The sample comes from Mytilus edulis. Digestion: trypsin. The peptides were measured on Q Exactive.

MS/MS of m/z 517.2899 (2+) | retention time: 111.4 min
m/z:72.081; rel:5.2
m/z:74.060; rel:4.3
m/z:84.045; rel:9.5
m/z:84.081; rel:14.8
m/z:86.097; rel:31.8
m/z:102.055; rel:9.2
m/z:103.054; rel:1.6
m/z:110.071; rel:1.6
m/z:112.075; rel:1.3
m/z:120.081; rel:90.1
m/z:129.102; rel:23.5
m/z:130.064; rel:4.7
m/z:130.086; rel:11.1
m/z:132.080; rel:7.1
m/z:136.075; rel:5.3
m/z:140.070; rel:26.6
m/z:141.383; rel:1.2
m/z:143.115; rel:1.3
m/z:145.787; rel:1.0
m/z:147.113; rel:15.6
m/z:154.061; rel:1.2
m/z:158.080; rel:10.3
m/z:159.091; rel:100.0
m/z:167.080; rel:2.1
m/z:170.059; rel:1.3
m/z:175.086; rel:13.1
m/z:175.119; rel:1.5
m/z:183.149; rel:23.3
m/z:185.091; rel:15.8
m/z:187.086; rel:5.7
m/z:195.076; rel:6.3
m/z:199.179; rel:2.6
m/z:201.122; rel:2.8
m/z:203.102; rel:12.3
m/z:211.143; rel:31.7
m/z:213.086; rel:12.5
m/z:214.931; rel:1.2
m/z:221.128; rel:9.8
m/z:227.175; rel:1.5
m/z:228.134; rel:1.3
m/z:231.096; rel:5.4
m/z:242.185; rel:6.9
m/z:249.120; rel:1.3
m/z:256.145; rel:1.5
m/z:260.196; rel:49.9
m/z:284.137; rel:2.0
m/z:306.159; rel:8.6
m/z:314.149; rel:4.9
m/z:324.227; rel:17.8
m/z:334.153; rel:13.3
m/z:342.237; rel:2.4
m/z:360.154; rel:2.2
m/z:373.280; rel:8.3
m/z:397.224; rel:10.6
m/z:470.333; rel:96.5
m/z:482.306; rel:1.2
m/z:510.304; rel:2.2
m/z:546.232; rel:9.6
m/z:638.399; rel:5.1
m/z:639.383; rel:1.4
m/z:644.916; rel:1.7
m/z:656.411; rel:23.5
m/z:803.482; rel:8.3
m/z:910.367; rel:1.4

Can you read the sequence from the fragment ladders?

Precursor m/z 517.2899, charge 2+, neutral mass 1032.565 Da.

y series, read from the C-terminus, starting from water plus a proton (19.018):
y1 147.113: +128.095 = K
y2 260.196: +113.083 = L/I
y3 373.280: +113.084 = L/I
y4 470.333: +97.053 = P
y5 656.411: +186.078 = W
y6 803.482: +147.071 = F
MH+ - last y ion: 230.09 = a gap, perhaps E + T, or M + V

From these steps alone: (230.09 Da)FWPLLK. L = Leu or Ile.

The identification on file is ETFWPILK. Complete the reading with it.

230.09 = ET (calculated 230.090)
Whole peptide: calculated 1032.564 Da, measured 1032.565.

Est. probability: 0.99
Fragment matches: 74.060 [immonium T], 84.045 [immonium E-18], 84.081 [immonium K-17], 86.097 [immonium L/I], 102.055 [a1], 120.081 [immonium F], 129.102 [y1-18], 130.086 [y1-17], 147.113 [y1], 159.091 [immonium W], 183.149 [int. PI-28], 199.179 [int. IL-28], 203.102 [a2], 211.143 [int. PI], 213.086 [b2-18], 227.175 [int. IL], 231.096 [b2], 242.185 [y2-18], 256.145 [int. WP-28], 260.196 [y2], 284.137 [int. WP], 306.159 [int. FW-28], 324.227 [int. PIL], 334.153 [int. FW], 360.154 [b3-18], 373.280 [y3], 397.224 [int. WPI], 470.333 [y4], 510.304 [int. WPIL], 546.232 [b4-18], 639.383 [y5-17], 656.411 [y5], 803.482 [y6]